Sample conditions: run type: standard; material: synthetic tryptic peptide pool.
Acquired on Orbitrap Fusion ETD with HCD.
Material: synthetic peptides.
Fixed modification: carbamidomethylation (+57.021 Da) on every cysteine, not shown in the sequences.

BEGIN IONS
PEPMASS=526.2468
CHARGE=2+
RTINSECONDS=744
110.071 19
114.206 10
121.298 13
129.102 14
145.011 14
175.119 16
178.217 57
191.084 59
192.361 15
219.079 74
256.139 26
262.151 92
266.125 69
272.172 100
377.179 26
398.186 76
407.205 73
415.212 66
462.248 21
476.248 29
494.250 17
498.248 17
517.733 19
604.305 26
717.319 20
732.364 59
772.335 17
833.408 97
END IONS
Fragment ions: 175.119 y(1) | 191.084 a(2) | 219.079 b(2) | 262.151 y(2) | 377.179 y(3) | 476.248 y(4) | 494.250 p-CH4SO²⁺ | 517.733 p-NH3²⁺ | 604.305 y(5) | 732.364 y(6) | 772.335 b(7)-H2O | 833.408 y(7)
Peptide call: M[Oxidation]ATQQVDSR
Estimated confidence: high
Other candidates: nothing close
Monoisotopic mass: 1050.4764 Da
Mass error: +2.5 ppm
Intensity explained: 47%
Cleavages seen: 7 of 8
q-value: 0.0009
Precursor neutral mass: 1050.479 Da
Order not shown by the fragments: M1-A2